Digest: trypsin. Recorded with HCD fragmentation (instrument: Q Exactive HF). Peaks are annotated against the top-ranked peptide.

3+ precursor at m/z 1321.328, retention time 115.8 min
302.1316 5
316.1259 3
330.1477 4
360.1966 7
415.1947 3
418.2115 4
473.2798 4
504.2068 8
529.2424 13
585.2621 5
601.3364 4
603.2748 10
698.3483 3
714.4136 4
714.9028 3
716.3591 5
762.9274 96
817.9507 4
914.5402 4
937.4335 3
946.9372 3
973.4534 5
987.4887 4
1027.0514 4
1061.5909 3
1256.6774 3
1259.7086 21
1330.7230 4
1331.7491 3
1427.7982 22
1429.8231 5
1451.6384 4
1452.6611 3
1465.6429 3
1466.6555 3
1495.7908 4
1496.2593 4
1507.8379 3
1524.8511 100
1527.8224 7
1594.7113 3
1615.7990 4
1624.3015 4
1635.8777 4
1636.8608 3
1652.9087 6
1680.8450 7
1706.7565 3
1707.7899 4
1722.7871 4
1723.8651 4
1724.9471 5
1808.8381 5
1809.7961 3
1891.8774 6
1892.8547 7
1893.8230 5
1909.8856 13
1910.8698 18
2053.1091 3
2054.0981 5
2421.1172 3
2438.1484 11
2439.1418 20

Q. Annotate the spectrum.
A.
m/z 316.1259: int(WE)
m/z 330.1477: int(TPM)
m/z 360.1966: y3
m/z 415.1947: int(WEV)
m/z 473.2798: y4
m/z 504.2068: b4
m/z 529.2424: int(PMTAQ)
m/z 585.2621: b5-18
m/z 601.3364: y5
m/z 603.2748: b5
m/z 698.3483: b6-18
m/z 714.4136: y6
m/z 716.3591: b6
m/z 762.9274: y14(2+)
m/z 817.9507: y15-18(2+)
m/z 914.5402: y8
m/z 946.9372: b16-17(2+)
m/z 973.4534: b8
m/z 1027.0514: y19(2+)
m/z 1061.5909: y9
m/z 1259.7086: y11
m/z 1330.7230: y12
m/z 1427.7982: y13
m/z 1451.6384: b12
m/z 1507.8379: y14-17
m/z 1524.8511: y14
m/z 1615.7990: b29-18(2+)
m/z 1635.8777: y15-17
m/z 1652.9087: y15
m/z 1707.7899: b14
m/z 1808.8381: b15
m/z 1891.8774: b16-18
m/z 1892.8547: b16-17
m/z 1909.8856: b16
m/z 2053.1091: y19
m/z 2054.0981: y19 13C
m/z 2421.1172: b21-17
m/z 2438.1484: b21
m/z 2439.1418: b21 13C

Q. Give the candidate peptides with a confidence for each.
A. STWEVIQESEDFKQTTPMTAQPPAPTFSLLQIGQR
Assignment confidence: firm

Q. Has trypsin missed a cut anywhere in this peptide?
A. 1 altogether: after K13.